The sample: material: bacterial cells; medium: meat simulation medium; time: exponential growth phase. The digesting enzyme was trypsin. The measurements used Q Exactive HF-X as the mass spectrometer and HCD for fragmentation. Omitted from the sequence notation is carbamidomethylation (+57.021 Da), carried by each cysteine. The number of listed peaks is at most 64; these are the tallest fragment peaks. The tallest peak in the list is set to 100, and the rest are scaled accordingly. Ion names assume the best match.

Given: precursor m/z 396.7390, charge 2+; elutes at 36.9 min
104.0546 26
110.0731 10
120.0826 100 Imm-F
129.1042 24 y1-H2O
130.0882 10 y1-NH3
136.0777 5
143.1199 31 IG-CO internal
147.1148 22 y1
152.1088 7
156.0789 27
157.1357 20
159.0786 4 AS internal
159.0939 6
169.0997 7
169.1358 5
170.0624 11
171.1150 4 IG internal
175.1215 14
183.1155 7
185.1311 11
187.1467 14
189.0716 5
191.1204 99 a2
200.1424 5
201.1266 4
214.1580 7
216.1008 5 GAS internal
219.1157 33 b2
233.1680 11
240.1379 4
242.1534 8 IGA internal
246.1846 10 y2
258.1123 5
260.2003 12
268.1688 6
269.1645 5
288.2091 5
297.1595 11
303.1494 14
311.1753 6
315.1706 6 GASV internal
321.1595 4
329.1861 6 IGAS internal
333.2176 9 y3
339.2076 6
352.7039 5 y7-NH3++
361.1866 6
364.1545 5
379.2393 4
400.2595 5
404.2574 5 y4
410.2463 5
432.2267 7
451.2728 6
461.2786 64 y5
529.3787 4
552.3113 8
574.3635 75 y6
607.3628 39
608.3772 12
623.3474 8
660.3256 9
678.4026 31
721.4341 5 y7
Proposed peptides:
- AFIGASVK, 99%
Formula: C37H61N9O10
Mass error: +11.7 ppm
Explained intensity: 55%
Protein: CTP synthase (pyrG, A0AAW9JQY5)
Protein's organism: Carnobacterium maltaromaticum
Observed mass: 791.463 Da